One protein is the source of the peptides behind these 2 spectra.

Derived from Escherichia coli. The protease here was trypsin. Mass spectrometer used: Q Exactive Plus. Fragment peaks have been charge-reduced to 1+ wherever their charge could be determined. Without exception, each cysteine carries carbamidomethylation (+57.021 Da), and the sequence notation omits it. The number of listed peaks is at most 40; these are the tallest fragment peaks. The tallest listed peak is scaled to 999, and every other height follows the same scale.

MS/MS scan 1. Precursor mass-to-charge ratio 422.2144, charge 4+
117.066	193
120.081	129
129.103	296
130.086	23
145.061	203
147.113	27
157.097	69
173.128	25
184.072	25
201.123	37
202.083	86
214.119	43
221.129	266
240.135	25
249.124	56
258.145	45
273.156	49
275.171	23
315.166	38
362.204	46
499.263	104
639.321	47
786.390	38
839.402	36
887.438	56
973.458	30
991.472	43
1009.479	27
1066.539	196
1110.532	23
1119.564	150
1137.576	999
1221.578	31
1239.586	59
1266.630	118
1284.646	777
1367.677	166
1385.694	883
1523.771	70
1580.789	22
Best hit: SGGVTFAARPQDHSQK, 99%
Peak assignments:
117.066	193	a2+
120.081	129	immonium F
129.103	296	y1-H2O+
130.086	23	y1-NH3+
145.061	203	b2+
147.113	27	y1+
157.097	69	internal-GV
173.128	25	internal-VT-CO
184.072	25	b3-H2O+
201.123	37	internal-VT
202.083	86	b3+
214.119	43	internal-GGV
221.129	266	internal-TF-CO
240.135	25	?
249.124	56	internal-TF
258.145	45	y2-NH3+
273.156	49	?
275.171	23	y2+
315.166	38	internal-GGVT
362.204	46	y3+
499.263	104	y4+
639.321	47	?
786.390	38	?
839.402	36	y7+
887.438	56	?
973.458	30	?
991.472	43	?
1009.479	27	?
1066.539	196	y9+
1110.532	23	?
1119.564	150	y10-H2O+
1137.576	999	y10+
1221.578	31	?
1239.586	59	?
1266.630	118	y11-H2O+
1284.646	777	y11+
1367.677	166	y12-H2O+
1385.694	883	y12+
1523.771	70	y14-H2O+
1580.789	22	y15-H2O+

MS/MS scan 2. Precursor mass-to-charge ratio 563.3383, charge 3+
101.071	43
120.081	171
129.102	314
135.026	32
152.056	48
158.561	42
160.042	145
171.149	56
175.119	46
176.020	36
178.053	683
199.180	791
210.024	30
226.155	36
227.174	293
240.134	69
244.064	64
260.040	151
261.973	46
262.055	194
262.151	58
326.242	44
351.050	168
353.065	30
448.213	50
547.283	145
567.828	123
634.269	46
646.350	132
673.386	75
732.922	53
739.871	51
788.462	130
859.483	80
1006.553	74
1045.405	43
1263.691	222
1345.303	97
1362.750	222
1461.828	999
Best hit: LIVVEKFSVEAPKTK, 99%
Peak assignments:
101.071	43	?
120.081	171	immonium F
129.102	314	y1-H2O+
135.026	32	?
152.056	48	?
158.561	42	?
160.042	145	?
171.149	56	?
175.119	46	?
176.020	36	?
178.053	683	?
199.180	791	a2+
210.024	30	?
226.155	36	internal-PK
227.174	293	b2+
240.134	69	?
244.064	64	?
260.040	151	?
261.973	46	?
262.055	194	?
262.151	58	?
326.242	44	b3+
351.050	168	?
353.065	30	?
448.213	50	?
547.283	145	?
567.828	123	y10++
634.269	46	?
646.350	132	?
673.386	75	y6+
732.922	53	?
739.871	51	?
788.462	130	?
859.483	80	y8+
1006.553	74	y9+
1045.405	43	?
1263.691	222	y11+
1345.303	97	?
1362.750	222	y12+
1461.828	999	y13+

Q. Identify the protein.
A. Large ribosomal subunit protein uL4 (rplD, P60725).

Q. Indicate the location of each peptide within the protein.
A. SGGVTFAARPQDHSQK (80-95), LIVVEKFSVEAPKTK (118-132).

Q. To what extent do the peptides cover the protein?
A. 31 of 201 residues, which is 15%.